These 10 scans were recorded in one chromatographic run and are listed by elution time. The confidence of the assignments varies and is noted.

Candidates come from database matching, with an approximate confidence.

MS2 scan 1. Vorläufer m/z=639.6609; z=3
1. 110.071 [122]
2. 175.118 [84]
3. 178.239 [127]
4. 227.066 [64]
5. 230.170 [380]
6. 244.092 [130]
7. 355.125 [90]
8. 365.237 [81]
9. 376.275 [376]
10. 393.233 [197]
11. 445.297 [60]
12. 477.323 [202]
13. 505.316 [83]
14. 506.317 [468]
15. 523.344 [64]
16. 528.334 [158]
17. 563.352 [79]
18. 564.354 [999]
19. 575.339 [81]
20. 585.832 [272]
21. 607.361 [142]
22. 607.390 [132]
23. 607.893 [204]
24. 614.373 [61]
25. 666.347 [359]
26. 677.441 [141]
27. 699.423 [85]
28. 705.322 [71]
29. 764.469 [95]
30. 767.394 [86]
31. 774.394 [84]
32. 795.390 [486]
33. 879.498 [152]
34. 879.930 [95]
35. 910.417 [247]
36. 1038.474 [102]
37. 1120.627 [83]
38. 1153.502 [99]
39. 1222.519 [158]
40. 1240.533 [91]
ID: [TMT6plex]-YIC[Carbamidomethyl]EN[Deamidated]QDSISTK[TMT6plex]
Confidence: 98%
Runners-up: none close
Peak annotations:
1. 110.071 [122] "none"
2. 175.118 [84] "none"
3. 178.239 [127] "none"
4. 227.066 [64] "none"
5. 230.170 [380] "tag ion"
6. 244.092 [130] "internal N[Deamidated]Q"
7. 355.125 [90] "none"
8. 365.237 [81] "a1"
9. 376.275 [376] "y1"
10. 393.233 [197] "b1"
11. 445.297 [60] "none"
12. 477.323 [202] "y2"
13. 505.316 [83] "none"
14. 506.317 [468] "b2"
15. 523.344 [64] "none"
16. 528.334 [158] "none"
17. 563.352 [79] "none"
18. 564.354 [999] "y3"
19. 575.339 [81] "none"
20. 585.832 [272] "none"
21. 607.361 [142] "none"
22. 607.390 [132] "none"
23. 607.893 [204] "none"
24. 614.373 [61] "none"
25. 666.347 [359] "b3"
26. 677.441 [141] "y4"
27. 699.423 [85] "none"
28. 705.322 [71] "none"
29. 764.469 [95] "y5"
30. 767.394 [86] "a4"
31. 774.394 [84] "none"
32. 795.390 [486] "b4"
33. 879.498 [152] "y6"
34. 879.930 [95] "none"
35. 910.417 [247] "b5"
36. 1038.474 [102] "b6"
37. 1120.627 [83] "none"
38. 1153.502 [99] "b7"
39. 1222.519 [158] "b8-H2O"
40. 1240.533 [91] "b8"

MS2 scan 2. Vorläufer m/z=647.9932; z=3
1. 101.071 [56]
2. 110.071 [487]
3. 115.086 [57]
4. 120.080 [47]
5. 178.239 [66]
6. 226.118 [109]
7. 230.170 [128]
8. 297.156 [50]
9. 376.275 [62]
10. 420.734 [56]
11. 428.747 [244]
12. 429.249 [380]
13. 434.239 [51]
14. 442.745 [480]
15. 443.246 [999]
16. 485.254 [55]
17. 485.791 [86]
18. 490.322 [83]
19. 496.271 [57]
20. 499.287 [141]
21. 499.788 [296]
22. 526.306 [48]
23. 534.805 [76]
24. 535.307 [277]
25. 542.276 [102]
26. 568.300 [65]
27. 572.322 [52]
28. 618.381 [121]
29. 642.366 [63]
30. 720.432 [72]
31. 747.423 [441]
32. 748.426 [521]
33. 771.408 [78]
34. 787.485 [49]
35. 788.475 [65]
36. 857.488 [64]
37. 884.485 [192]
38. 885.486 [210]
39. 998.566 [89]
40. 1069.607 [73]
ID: [TMT6plex]-VTPDELHNYVQNHF
Confidence: 40%
Runners-up: none of these - 60%
Peak annotations:
1. 101.071 [56] "Imm-Q"
2. 110.071 [487] "Imm-H"
3. 115.086 [57] "none"
4. 120.080 [47] "Imm-F"
5. 178.239 [66] "none"
6. 226.118 [109] "none"
7. 230.170 [128] "tag ion"
8. 297.156 [50] "none"
9. 376.275 [62] "none"
10. 420.734 [56] "none"
11. 428.747 [244] "none"
12. 429.249 [380] "none"
13. 434.239 [51] "none"
14. 442.745 [480] "none"
15. 443.246 [999] "none"
16. 485.254 [55] "none"
17. 485.791 [86] "none"
18. 490.322 [83] "none"
19. 496.271 [57] "none"
20. 499.287 [141] "none"
21. 499.788 [296] "none"
22. 526.306 [48] "none"
23. 534.805 [76] "none"
24. 535.307 [277] "none"
25. 542.276 [102] "none"
26. 568.300 [65] "b8²⁺"
27. 572.322 [52] "none"
28. 618.381 [121] "none"
29. 642.366 [63] "b4"
30. 720.432 [72] "none"
31. 747.423 [441] "none"
32. 748.426 [521] "none"
33. 771.408 [78] "b5"
34. 787.485 [49] "none"
35. 788.475 [65] "none"
36. 857.488 [64] "none"
37. 884.485 [192] "b6"
38. 885.486 [210] "b6 13C"
39. 998.566 [89] "none"
40. 1069.607 [73] "none"

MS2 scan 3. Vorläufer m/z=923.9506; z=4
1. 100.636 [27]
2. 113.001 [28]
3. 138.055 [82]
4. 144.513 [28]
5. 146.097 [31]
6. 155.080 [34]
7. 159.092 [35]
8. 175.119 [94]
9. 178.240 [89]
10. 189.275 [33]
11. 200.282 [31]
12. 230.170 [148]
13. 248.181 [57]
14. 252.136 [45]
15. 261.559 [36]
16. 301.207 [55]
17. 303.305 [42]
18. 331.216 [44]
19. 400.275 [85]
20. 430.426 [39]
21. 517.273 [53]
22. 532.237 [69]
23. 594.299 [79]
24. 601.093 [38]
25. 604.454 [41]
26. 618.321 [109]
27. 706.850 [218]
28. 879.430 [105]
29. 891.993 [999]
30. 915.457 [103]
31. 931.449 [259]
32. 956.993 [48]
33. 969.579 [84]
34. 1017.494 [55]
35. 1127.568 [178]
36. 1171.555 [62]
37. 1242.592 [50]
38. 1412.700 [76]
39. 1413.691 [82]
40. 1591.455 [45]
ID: [TMT6plex]-TGPPC[Carbamidomethyl]HPGPGPQPPGPSWPATFDPVPTDTPTGSR picked at isotope +1
Confidence: 90%
Runners-up: none close
Peak annotations:
1. 100.636 [27] "none"
2. 113.001 [28] "none"
3. 138.055 [82] "none"
4. 144.513 [28] "none"
5. 146.097 [31] "none"
6. 155.080 [34] "none"
7. 159.092 [35] "Imm-W"
8. 175.119 [94] "y1"
9. 178.240 [89] "none"
10. 189.275 [33] "none"
11. 200.282 [31] "none"
12. 230.170 [148] "tag ion"
13. 248.181 [57] "none"
14. 252.136 [45] "internal GPP"
15. 261.559 [36] "none"
16. 301.207 [55] "none"
17. 303.305 [42] "none"
18. 331.216 [44] "b1"
19. 400.275 [85] "none"
20. 430.426 [39] "none"
21. 517.273 [53] "y5"
22. 532.237 [69] "internal PATFD"
23. 594.299 [79] "b10²⁺"
24. 601.093 [38] "none"
25. 604.454 [41] "none"
26. 618.321 [109] "y6"
27. 706.850 [218] "b12²⁺"
28. 879.430 [105] "b6"
29. 891.993 [999] "none"
30. 915.457 [103] "b17-H2O²⁺"
31. 931.449 [259] "y9"
32. 956.993 [48] "none"
33. 969.579 [84] "none"
34. 1017.494 [55] "b18²⁺"
35. 1127.568 [178] "y11"
36. 1171.555 [62] "none"
37. 1242.592 [50] "y12"
38. 1412.700 [76] "b12"
39. 1413.691 [82] "none"
40. 1591.455 [45] "none"

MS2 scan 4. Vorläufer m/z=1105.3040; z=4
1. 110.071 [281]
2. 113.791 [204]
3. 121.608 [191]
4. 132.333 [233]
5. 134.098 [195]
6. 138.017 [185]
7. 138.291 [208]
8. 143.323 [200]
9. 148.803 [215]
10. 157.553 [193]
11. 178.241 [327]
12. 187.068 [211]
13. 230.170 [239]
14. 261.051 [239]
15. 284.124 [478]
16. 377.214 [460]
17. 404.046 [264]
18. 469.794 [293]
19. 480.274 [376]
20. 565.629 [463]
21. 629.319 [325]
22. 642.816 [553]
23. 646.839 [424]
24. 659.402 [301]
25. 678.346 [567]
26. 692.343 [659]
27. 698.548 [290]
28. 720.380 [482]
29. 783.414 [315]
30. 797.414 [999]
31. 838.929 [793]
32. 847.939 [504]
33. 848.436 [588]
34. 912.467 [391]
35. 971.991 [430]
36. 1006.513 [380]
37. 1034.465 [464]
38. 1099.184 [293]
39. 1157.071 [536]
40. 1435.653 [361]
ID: [TMT6plex]-K[TMT6plex]C[Carbamidomethyl]PDYTC[Carbamidomethyl]PITFTSPADITILLDGSASVGSHNFDTTR picked at isotope +2
Confidence: 90%
Runners-up: none close
Peak annotations:
1. 110.071 [281] "Imm-H"
2. 113.791 [204] "none"
3. 121.608 [191] "none"
4. 132.333 [233] "none"
5. 134.098 [195] "none"
6. 138.017 [185] "none"
7. 138.291 [208] "none"
8. 143.323 [200] "none"
9. 148.803 [215] "none"
10. 157.553 [193] "none"
11. 178.241 [327] "none"
12. 187.068 [211] "none"
13. 230.170 [239] "tag ion"
14. 261.051 [239] "none"
15. 284.124 [478] "internal PAD"
16. 377.214 [460] "y3"
17. 404.046 [264] "none"
18. 469.794 [293] "none"
19. 480.274 [376] "b4²⁺"
20. 565.629 [463] "none"
21. 629.319 [325] "none"
22. 642.816 [553] "none"
23. 646.839 [424] "none"
24. 659.402 [301] "none"
25. 678.346 [567] "none"
26. 692.343 [659] "b7²⁺"
27. 698.548 [290] "none"
28. 720.380 [482] "none"
29. 783.414 [315] "none"
30. 797.414 [999] "b9²⁺"
31. 838.929 [793] "b10-H2O²⁺"
32. 847.939 [504] "b10²⁺"
33. 848.436 [588] "b10²⁺ 13C"
34. 912.467 [391] "b11-H2O²⁺"
35. 971.991 [430] "b12²⁺"
36. 1006.513 [380] "b13-H2O²⁺"
37. 1034.465 [464] "y9"
38. 1099.184 [293] "none"
39. 1157.071 [536] "b16²⁺"
40. 1435.653 [361] "y14"

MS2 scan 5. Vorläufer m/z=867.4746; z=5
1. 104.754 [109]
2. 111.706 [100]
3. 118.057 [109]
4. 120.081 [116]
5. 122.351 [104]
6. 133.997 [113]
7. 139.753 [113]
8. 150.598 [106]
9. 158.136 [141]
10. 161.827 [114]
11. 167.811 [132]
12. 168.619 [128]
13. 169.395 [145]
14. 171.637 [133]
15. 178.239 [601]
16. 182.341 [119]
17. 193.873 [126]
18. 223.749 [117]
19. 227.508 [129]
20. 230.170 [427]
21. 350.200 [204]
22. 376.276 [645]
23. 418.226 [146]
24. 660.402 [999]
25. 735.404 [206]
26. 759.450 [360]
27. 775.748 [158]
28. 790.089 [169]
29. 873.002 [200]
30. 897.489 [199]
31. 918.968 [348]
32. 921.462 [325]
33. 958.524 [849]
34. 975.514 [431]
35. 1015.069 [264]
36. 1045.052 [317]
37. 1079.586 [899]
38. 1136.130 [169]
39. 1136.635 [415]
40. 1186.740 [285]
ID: [TMT6plex]-VYVEELK[TMT6plex]PTPEGDLEILLQK[TMT6plex]WEN[Deamidated]GEC[Carbamidomethyl]AQK[TMT6plex]
Confidence: 85%
Runners-up: none of these - 15%
Peak annotations:
1. 104.754 [109] "none"
2. 111.706 [100] "none"
3. 118.057 [109] "none"
4. 120.081 [116] "none"
5. 122.351 [104] "none"
6. 133.997 [113] "none"
7. 139.753 [113] "none"
8. 150.598 [106] "none"
9. 158.136 [141] "none"
10. 161.827 [114] "none"
11. 167.811 [132] "none"
12. 168.619 [128] "none"
13. 169.395 [145] "none"
14. 171.637 [133] "none"
15. 178.239 [601] "none"
16. 182.341 [119] "none"
17. 193.873 [126] "none"
18. 223.749 [117] "none"
19. 227.508 [129] "none"
20. 230.170 [427] "tag ion"
21. 350.200 [204] "none"
22. 376.276 [645] "y1"
23. 418.226 [146] "none"
24. 660.402 [999] "b7²⁺"
25. 735.404 [206] "y4"
26. 759.450 [360] "b9²⁺"
27. 775.748 [158] "none"
28. 790.089 [169] "none"
29. 873.002 [200] "none"
30. 897.489 [199] "none"
31. 918.968 [348] "y11²⁺"
32. 921.462 [325] "y6"
33. 958.524 [849] "b13²⁺"
34. 975.514 [431] "y12²⁺"
35. 1015.069 [264] "b14²⁺"
36. 1045.052 [317] "none"
37. 1079.586 [899] "b15²⁺"
38. 1136.130 [169] "b16²⁺"
39. 1136.635 [415] "b16²⁺ 13C"
40. 1186.740 [285] "none"

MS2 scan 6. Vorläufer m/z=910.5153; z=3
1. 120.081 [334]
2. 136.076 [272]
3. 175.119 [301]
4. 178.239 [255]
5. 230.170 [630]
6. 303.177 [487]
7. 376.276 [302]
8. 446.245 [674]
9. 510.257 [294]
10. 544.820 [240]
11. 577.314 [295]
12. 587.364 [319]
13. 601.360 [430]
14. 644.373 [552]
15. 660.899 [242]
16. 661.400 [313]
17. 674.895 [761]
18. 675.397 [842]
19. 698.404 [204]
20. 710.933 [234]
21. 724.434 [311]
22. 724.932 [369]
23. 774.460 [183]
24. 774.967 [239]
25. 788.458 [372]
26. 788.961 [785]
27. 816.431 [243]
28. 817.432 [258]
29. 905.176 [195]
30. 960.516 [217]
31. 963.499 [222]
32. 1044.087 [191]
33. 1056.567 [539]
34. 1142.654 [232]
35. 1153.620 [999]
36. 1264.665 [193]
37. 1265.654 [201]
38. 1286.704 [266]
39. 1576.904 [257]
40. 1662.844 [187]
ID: [TMT6plex]-TDLRPIYIFVQPPSLDVLEQR picked at isotope +1
Confidence: 99%
Runners-up: none close
Peak annotations:
1. 120.081 [334] "Imm-F"
2. 136.076 [272] "Imm-Y"
3. 175.119 [301] "y1"
4. 178.239 [255] "none"
5. 230.170 [630] "tag ion"
6. 303.177 [487] "y2"
7. 376.276 [302] "none"
8. 446.245 [674] "b2"
9. 510.257 [294] "internal PPSLD"
10. 544.820 [240] "b7²⁺"
11. 577.314 [295] "y10²⁺"
12. 587.364 [319] "none"
13. 601.360 [430] "b8²⁺"
14. 644.373 [552] "y5"
15. 660.899 [242] "none"
16. 661.400 [313] "none"
17. 674.895 [761] "b9²⁺"
18. 675.397 [842] "b9²⁺ 13C"
19. 698.404 [204] "b4-NH3"
20. 710.933 [234] "none"
21. 724.434 [311] "b10²⁺"
22. 724.932 [369] "b10²⁺ 13C"
23. 774.460 [183] "none"
24. 774.967 [239] "none"
25. 788.458 [372] "b11²⁺"
26. 788.961 [785] "b11²⁺ 13C"
27. 816.431 [243] "none"
28. 817.432 [258] "none"
29. 905.176 [195] "none"
30. 960.516 [217] "none"
31. 963.499 [222] "none"
32. 1044.087 [191] "none"
33. 1056.567 [539] "y9"
34. 1142.654 [232] "none"
35. 1153.620 [999] "y10"
36. 1264.665 [193] "none"
37. 1265.654 [201] "none"
38. 1286.704 [266] "none"
39. 1576.904 [257] "none"
40. 1662.844 [187] "none"

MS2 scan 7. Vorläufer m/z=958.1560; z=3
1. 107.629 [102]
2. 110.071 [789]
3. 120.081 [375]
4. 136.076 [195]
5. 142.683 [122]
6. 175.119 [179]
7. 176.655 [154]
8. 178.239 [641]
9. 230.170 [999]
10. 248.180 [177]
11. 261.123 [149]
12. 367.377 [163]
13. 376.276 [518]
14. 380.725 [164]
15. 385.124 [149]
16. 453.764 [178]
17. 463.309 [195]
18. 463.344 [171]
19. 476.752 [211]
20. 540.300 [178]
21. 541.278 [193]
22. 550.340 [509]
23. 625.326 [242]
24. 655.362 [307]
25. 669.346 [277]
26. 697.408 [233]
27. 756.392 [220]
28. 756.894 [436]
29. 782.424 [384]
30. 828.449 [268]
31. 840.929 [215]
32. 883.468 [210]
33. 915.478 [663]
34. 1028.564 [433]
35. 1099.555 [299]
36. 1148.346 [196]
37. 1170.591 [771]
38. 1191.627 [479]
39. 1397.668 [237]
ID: [TMT6plex]-YFEITSEAPYLHYLSMFSSK[TMT6plex] picked at isotope +1
Confidence: 90%
Runners-up: none close
Peak annotations:
1. 107.629 [102] "none"
2. 110.071 [789] "Imm-H"
3. 120.081 [375] "Imm-F"
4. 136.076 [195] "Imm-Y"
5. 142.683 [122] "none"
6. 175.119 [179] "none"
7. 176.655 [154] "none"
8. 178.239 [641] "none"
9. 230.170 [999] "tag ion"
10. 248.180 [177] "none"
11. 261.123 [149] "internal PY"
12. 367.377 [163] "none"
13. 376.276 [518] "y1"
14. 380.725 [164] "none"
15. 385.124 [149] "none"
16. 453.764 [178] "none"
17. 463.309 [195] "y2"
18. 463.344 [171] "none"
19. 476.752 [211] "none"
20. 540.300 [178] "b2"
21. 541.278 [193] "none"
22. 550.340 [509] "y3"
23. 625.326 [242] "none"
24. 655.362 [307] "none"
25. 669.346 [277] "b3"
26. 697.408 [233] "y4"
27. 756.392 [220] "none"
28. 756.894 [436] "none"
29. 782.424 [384] "b4"
30. 828.449 [268] "y5"
31. 840.929 [215] "b12²⁺"
32. 883.468 [210] "b5"
33. 915.478 [663] "y6"
34. 1028.564 [433] "y7"
35. 1099.555 [299] "b7"
36. 1148.346 [196] "none"
37. 1170.591 [771] "b8"
38. 1191.627 [479] "y8"
39. 1397.668 [237] "none"

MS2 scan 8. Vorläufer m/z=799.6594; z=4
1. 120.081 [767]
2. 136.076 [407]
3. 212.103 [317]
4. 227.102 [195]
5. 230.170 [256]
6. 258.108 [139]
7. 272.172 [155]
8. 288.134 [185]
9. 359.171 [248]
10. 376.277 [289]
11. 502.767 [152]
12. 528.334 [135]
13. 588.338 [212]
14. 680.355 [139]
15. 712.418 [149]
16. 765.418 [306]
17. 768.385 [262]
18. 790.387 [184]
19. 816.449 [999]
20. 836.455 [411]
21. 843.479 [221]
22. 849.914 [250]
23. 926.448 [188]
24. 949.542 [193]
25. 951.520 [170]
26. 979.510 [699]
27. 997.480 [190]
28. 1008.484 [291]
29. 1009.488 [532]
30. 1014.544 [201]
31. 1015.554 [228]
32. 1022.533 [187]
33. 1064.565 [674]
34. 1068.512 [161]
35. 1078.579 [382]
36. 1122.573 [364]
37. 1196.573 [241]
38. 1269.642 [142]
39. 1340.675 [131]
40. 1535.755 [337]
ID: [TMT6plex]-VQMLDYVIGTFYPEIQAAHADNSVQR picked at isotope +1
Confidence: 90%
Runners-up: none close
Peak annotations:
1. 120.081 [767] "Imm-F"
2. 136.076 [407] "Imm-Y"
3. 212.103 [317] "none"
4. 227.102 [195] "internal PE"
5. 230.170 [256] "tag ion"
6. 258.108 [139] "none"
7. 272.172 [155] "none"
8. 288.134 [185] "none"
9. 359.171 [248] "none"
10. 376.277 [289] "none"
11. 502.767 [152] "none"
12. 528.334 [135] "none"
13. 588.338 [212] "b3"
14. 680.355 [139] "none"
15. 712.418 [149] "none"
16. 765.418 [306] "none"
17. 768.385 [262] "y14²⁺"
18. 790.387 [184] "none"
19. 816.449 [999] "b5"
20. 836.455 [411] "none"
21. 843.479 [221] "none"
22. 849.914 [250] "y15²⁺"
23. 926.448 [188] "y8"
24. 949.542 [193] "none"
25. 951.520 [170] "a6"
26. 979.510 [699] "b6"
27. 997.480 [190] "y9"
28. 1008.484 [291] "none"
29. 1009.488 [532] "none"
30. 1014.544 [201] "none"
31. 1015.554 [228] "none"
32. 1022.533 [187] "none"
33. 1064.565 [674] "none"
34. 1068.512 [161] "y10"
35. 1078.579 [382] "b7"
36. 1122.573 [364] "none"
37. 1196.573 [241] "y11"
38. 1269.642 [142] "none"
39. 1340.675 [131] "none"
40. 1535.755 [337] "y14"

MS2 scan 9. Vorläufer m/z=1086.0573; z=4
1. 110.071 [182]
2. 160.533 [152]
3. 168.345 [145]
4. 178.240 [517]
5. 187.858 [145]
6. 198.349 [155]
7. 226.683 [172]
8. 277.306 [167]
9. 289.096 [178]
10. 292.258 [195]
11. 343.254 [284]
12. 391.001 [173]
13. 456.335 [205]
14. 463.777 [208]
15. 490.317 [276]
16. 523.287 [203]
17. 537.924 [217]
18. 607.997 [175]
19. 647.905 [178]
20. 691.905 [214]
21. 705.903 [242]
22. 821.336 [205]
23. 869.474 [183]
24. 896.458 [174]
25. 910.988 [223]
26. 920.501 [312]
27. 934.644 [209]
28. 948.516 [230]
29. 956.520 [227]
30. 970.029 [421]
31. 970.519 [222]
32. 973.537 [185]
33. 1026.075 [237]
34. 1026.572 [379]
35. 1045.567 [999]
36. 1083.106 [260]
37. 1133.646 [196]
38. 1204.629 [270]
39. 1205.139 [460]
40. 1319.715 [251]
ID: [TMT6plex]-ILC[Carbamidomethyl]PGGEGFRPN[Deamidated]PITVILEDIDEC[Carbamidomethyl]QELPGLC[Carbamidomethyl]QGGK[TMT6plex]
Confidence: 70%
Runners-up: none of these - 30%
Peak annotations:
1. 110.071 [182] "none"
2. 160.533 [152] "none"
3. 168.345 [145] "none"
4. 178.240 [517] "none"
5. 187.858 [145] "none"
6. 198.349 [155] "none"
7. 226.683 [172] "none"
8. 277.306 [167] "none"
9. 289.096 [178] "internal C[Carbamidomethyl]Q"
10. 292.258 [195] "none"
11. 343.254 [284] "b1"
12. 391.001 [173] "none"
13. 456.335 [205] "b2"
14. 463.777 [208] "none"
15. 490.317 [276] "y3"
16. 523.287 [203] "y8²⁺"
17. 537.924 [217] "none"
18. 607.997 [175] "none"
19. 647.905 [178] "none"
20. 691.905 [214] "none"
21. 705.903 [242] "none"
22. 821.336 [205] "none"
23. 869.474 [183] "none"
24. 896.458 [174] "none"
25. 910.988 [223] "none"
26. 920.501 [312] "b15²⁺"
27. 934.644 [209] "none"
28. 948.516 [230] "y7"
29. 956.520 [227] "b7"
30. 970.029 [421] "b16²⁺"
31. 970.519 [222] "none"
32. 973.537 [185] "none"
33. 1026.075 [237] "none"
34. 1026.572 [379] "b17²⁺"
35. 1045.567 [999] "y8"
36. 1083.106 [260] "b18²⁺"
37. 1133.646 [196] "none"
38. 1204.629 [270] "none"
39. 1205.139 [460] "b20²⁺"
40. 1319.715 [251] "none"

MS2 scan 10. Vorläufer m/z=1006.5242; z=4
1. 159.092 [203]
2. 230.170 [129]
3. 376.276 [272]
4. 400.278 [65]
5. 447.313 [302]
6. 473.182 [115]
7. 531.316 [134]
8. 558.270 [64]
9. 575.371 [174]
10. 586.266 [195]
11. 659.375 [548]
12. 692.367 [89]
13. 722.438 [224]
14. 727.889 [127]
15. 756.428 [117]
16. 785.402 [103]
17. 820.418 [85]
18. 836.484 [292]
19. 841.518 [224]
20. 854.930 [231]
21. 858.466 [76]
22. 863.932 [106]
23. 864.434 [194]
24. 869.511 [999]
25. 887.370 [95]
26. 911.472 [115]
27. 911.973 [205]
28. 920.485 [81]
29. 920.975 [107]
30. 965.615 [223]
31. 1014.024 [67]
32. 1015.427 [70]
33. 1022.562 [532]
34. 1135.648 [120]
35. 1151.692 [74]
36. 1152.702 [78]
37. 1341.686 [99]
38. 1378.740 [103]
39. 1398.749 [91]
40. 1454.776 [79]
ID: [TMT6plex]-YNITHPVVNDADASLWQELEVSC[Carbamidomethyl]WPTLVILGPR picked at isotope +1
Confidence: 60%
Runners-up: none of these - 40%
Peak annotations:
1. 159.092 [203] "Imm-W"
2. 230.170 [129] "tag ion"
3. 376.276 [272] "none"
4. 400.278 [65] "none"
5. 447.313 [302] "none"
6. 473.182 [115] "none"
7. 531.316 [134] "none"
8. 558.270 [64] "none"
9. 575.371 [174] "none"
10. 586.266 [195] "none"
11. 659.375 [548] "none"
12. 692.367 [89] "none"
13. 722.438 [224] "none"
14. 727.889 [127] "none"
15. 756.428 [117] "none"
16. 785.402 [103] "none"
17. 820.418 [85] "b13²⁺"
18. 836.484 [292] "none"
19. 841.518 [224] "none"
20. 854.930 [231] "b14-H2O²⁺"
21. 858.466 [76] "b5"
22. 863.932 [106] "b14²⁺"
23. 864.434 [194] "b14²⁺ 13C"
24. 869.511 [999] "none"
25. 887.370 [95] "none"
26. 911.472 [115] "b15-H2O²⁺"
27. 911.973 [205] "b15-H2O²⁺ 13C"
28. 920.485 [81] "b15²⁺"
29. 920.975 [107] "none"
30. 965.615 [223] "y9"
31. 1014.024 [67] "none"
32. 1015.427 [70] "none"
33. 1022.562 [532] "none"
34. 1135.648 [120] "b8-H2O"
35. 1151.692 [74] "y10"
36. 1152.702 [78] "y10 13C"
37. 1341.686 [99] "none"
38. 1378.740 [103] "none"
39. 1398.749 [91] "y12"
40. 1454.776 [79] "none"

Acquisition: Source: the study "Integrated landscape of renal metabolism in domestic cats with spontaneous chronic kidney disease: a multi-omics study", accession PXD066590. Organism of origin: Felis catus. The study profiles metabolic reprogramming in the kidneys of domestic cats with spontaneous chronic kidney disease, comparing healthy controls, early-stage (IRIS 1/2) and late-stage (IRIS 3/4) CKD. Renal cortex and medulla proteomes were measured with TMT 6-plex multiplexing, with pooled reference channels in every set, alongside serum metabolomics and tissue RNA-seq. Experimental condition: material: kidney medulla. Proteins were proteolysed with trypsin. MS/MS acquired on Orbitrap Fusion Lumos.